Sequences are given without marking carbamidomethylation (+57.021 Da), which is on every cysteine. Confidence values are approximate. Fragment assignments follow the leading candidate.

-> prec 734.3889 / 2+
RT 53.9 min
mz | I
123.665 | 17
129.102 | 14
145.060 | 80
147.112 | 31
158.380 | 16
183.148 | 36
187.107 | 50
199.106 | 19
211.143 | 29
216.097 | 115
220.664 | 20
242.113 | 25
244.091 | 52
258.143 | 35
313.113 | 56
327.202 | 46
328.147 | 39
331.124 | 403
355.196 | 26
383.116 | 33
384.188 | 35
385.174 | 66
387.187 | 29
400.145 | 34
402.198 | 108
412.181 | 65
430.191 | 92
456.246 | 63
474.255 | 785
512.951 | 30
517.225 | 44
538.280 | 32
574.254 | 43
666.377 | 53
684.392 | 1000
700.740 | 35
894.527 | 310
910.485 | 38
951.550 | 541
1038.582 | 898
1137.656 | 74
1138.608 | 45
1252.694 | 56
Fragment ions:
y1 147.112
y4 474.255
y6 684.392
y8 894.527
y9 951.550
y10 1038.582
y11 1137.656
b2 145.060
b3 216.097
b4 331.124
b5 430.191
b6 517.225
y1-18 129.102
y2-18 258.143
y4-18 456.246
y6-18 666.377
b4-18 313.113
b5-18 412.181
a5 402.198
int PI-28 183.148
int VS 187.107
int PT 199.106
int PI 211.143
int SGP 242.113
int GAD 244.091
int PTE 328.147
int SGPI 355.196
Match: SGADVSGPIPLPTEK (high, 99%)
Modifications: none; Elemental formula: C64H106N16O23; Theoretical neutral mass: 1466.7617 Da; Mass error: +1.1 ppm; Explained intensity: 90%; Cleavages seen: 9 of 14; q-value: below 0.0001; Residues the ladder does not order: S1-G2, P8-I9, P10-L11, P12-E14

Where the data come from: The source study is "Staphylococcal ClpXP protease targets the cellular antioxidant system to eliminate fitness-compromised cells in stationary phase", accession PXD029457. The sample was obtained from Staphylococcus aureus. The proteins were cleaved with trypsin. Run on Orbitrap Fusion Lumos.